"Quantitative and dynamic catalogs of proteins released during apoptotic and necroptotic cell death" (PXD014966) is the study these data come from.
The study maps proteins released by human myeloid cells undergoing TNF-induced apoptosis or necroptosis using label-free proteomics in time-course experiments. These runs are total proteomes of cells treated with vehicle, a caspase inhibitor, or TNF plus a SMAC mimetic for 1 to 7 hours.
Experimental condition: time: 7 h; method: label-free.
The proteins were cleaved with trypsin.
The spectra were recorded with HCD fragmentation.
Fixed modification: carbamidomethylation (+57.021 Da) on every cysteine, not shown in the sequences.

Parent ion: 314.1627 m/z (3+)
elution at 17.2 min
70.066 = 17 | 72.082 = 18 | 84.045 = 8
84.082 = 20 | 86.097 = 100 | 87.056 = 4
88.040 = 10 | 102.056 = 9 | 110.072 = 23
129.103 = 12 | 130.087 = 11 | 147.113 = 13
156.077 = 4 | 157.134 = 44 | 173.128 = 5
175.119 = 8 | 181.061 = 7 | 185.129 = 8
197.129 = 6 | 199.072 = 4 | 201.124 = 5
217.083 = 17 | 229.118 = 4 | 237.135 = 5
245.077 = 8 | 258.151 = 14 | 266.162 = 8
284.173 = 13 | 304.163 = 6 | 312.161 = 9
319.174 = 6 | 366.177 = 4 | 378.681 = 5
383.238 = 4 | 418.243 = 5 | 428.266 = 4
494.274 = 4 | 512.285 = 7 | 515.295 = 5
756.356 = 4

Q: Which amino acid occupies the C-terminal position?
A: Lysine [K].

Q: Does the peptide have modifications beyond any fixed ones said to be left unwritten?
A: No, nothing to report.

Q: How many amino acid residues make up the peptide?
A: 8 residues in total.

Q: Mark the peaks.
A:
72.082: immonium V
84.045: immonium E-H2O
84.082: immonium K-NH3
86.097: immonium L/I
88.040: immonium D
102.056: immonium E
110.072: immonium H
129.103: y(1)-H2O
130.087: y(1)-NH3
147.113: y(1)
157.134: a(2)
185.129: b(2)
201.124: internal-LD-CO
217.083: internal-DE-CO
229.118: internal-LD
237.135: internal-VH
245.077: internal-DE
266.162: y(2)-H2O
284.173: y(2)
312.161: y(5)-H2O++
366.177: internal-EVH
378.681: y(6)++
383.238: y(3)
494.274: y(4)-H2O
512.285: y(4)
756.356: y(6)

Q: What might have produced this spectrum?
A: ALDEEVHK - confident

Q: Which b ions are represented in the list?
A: b2.

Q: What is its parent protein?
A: Glutamine--fructose-6-phosphate aminotransferase [isomerizing] 1 (GFPT1, Q06210), residues 68 to 75.